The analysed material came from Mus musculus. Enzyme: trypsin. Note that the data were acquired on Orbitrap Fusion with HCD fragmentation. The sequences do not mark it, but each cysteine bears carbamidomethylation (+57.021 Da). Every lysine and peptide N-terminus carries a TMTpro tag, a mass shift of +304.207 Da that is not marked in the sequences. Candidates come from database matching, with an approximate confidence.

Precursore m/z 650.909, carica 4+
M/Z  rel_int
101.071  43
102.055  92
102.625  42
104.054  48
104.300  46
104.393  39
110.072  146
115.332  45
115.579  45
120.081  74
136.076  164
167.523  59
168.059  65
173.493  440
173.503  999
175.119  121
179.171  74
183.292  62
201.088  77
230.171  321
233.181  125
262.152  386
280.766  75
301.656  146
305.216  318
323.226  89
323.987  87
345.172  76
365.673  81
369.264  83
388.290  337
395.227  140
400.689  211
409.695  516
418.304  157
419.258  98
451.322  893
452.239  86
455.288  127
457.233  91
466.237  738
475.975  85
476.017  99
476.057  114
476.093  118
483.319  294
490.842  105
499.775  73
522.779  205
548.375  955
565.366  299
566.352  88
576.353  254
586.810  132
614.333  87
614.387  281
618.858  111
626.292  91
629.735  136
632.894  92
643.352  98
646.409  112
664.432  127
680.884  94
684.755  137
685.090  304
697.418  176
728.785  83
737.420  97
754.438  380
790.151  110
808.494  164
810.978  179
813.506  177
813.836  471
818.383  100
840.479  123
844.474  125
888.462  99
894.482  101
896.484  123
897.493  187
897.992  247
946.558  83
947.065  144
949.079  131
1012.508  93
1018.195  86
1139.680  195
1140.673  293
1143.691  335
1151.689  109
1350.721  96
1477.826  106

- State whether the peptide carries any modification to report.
  Yes, it is modified: deamidation on N3.

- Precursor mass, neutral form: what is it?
  M = (m/z − 1.00728) × 4 = 2599.607 Da.

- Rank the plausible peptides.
  LKN[Deamidated]GELENIKPK, high

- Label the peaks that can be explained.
  451.322 y1, 548.375 y2, 490.842 y3++, 418.304 b1, 483.319 b3++, 1151.689 b5, 576.353 b5++, 632.894 b6++, 697.418 b7++, 754.438 b8++, 810.978 b9++, 685.090 b10+++, 646.409 precursor-H2O++++, 102.055 imm E, 305.216 tag ion